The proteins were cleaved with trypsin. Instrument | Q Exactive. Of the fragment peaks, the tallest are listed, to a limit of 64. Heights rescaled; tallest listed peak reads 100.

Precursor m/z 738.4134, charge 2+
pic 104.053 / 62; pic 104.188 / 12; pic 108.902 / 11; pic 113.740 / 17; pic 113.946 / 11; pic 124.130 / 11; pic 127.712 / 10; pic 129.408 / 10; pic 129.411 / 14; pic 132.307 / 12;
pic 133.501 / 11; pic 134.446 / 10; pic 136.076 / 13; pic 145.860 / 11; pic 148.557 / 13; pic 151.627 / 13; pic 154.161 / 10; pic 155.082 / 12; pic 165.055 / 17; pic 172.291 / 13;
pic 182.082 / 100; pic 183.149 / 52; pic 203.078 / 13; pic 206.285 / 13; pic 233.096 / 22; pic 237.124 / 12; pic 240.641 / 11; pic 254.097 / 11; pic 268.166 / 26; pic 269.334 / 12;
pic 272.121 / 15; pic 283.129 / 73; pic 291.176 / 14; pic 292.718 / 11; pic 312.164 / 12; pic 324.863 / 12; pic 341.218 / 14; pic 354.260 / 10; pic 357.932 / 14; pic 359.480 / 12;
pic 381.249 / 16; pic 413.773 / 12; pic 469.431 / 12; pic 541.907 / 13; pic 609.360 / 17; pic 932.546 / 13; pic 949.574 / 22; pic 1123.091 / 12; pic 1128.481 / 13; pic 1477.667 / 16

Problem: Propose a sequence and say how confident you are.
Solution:
#1 IGPILDILNLMTY | 0.99

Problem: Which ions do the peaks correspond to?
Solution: 104.053 immonium M, 136.076 immonium Y, 182.082 y1, 268.166 b3, 283.129 y2, 341.218 int. ILN, 381.249 b4, 609.360 b6, 932.546 b9-NH3, 949.574 b9

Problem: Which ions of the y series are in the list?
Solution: y1 and y2.

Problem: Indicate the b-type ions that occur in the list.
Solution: b3, b4, b6 and b9.